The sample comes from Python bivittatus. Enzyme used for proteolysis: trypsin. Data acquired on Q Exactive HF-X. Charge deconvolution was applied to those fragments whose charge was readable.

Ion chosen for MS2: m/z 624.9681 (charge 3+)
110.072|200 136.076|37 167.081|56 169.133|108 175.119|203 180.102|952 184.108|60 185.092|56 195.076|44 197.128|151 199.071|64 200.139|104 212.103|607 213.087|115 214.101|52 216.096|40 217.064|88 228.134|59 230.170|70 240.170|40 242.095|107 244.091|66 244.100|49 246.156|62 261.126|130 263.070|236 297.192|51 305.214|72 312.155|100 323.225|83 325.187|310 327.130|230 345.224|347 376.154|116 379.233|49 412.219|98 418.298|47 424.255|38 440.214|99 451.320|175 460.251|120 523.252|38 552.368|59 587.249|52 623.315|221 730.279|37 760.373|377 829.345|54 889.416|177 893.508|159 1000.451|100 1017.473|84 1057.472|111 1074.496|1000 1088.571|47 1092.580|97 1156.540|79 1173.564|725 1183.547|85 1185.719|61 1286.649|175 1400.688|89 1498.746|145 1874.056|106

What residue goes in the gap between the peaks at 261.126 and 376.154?
A difference of 115.028 is observed; it matches aspartate (D), residue mass 115.027.

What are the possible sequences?
IM(ox)DPNIVGQEHYDVAR - secure, 99%

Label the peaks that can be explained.
110.072 [H immonium], 136.076 [Y immonium], 175.119 [y1], 184.108 [int(PN-CO)], 185.092 [int(DP-CO)], 197.128 [b2-CH4SO], 200.139 [int(NI-CO)], 212.103 [int(PN)], 213.087 [int(DP)], 228.134 [int(NI)], 246.156 [y2], 261.126 [b2], 263.070 [int(M(ox)D)], 312.155 [b3-CH4SO], 325.187 [int(PNI)], 327.130 [int(DPN)], 345.224 [y3], 376.154 [b3], 424.255 [int(PNIV)], 440.214 [int(DPNI)], 460.251 [y4], 523.252 [b5-CH4SO], 587.249 [b5], 623.315 [y5], 760.373 [y6], 889.416 [y7], 1000.451 [y8-NH3], 1017.473 [y8], 1057.472 [y9-NH3], 1074.496 [y9], 1156.540 [y10-NH3], 1173.564 [y10], 1286.649 [y11], 1400.688 [y12]

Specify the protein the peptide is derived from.
ATP synthase subunit beta (ATP5F1B, A0A9F2N623), residues 409 to 424.

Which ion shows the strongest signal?
The ion at m/z 1074.496 is y9, corresponding to the last 9 residues (GQEHYDVAR), charge 1+.